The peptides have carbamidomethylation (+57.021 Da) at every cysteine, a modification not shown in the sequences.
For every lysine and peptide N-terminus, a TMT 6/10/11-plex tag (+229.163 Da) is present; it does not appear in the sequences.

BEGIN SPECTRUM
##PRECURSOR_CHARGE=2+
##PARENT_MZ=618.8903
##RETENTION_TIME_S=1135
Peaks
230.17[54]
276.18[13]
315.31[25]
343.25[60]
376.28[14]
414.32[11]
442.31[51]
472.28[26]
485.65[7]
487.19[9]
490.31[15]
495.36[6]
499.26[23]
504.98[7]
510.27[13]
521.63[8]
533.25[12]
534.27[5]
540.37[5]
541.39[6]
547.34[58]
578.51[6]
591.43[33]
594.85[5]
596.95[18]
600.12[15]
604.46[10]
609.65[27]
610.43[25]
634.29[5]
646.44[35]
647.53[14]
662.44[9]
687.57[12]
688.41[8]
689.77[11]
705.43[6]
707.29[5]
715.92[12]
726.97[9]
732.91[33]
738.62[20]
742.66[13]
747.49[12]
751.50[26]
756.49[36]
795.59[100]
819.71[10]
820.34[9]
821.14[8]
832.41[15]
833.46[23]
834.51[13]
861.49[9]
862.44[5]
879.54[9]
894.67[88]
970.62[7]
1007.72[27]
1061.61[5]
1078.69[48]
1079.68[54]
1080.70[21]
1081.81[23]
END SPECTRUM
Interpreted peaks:
y(1) +K	376.28
y(2) +N	490.31
y(4) +TF	738.62
y(5) +G	795.59
y(6) +V	894.67
b(1) +I	343.25
b(2) +V	442.31
b(3) +G	499.26
b(5) +TF	747.49
b(6) +N	861.49
y(2)-H2O	472.28
a(1)	315.31
a(2)	414.32
b(6) M+1	862.44
Plausible peptides:
  IVGTFNK: secure
Elemental formula: C52[13C]8H99N11[15N]2O14; Mass error: +1.4 ppm; Cleavages seen: 5 of 6; Protein match: A disintegrin and metalloproteinase with thrombospondin motifs 5 (ADAMTS5, Q9UNA0); Location: 734-740; Protein's organism: Homo sapiens; Precursor neutral mass: 1235.766 Da; Order not shown by the fragments: T4-F5

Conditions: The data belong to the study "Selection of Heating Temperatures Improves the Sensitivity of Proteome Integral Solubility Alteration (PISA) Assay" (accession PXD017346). The sample comes from Homo sapiens. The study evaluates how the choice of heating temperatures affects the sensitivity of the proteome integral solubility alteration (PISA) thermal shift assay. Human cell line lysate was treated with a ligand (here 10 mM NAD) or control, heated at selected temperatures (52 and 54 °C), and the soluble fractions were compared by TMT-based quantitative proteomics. Conditions of this sample: material: cell line lysate. Protease: trypsin. Mass spectrometer Orbitrap Fusion, fragmentation CID. Low-resolution MS/MS; allow 0.5 m/z on fragment masses.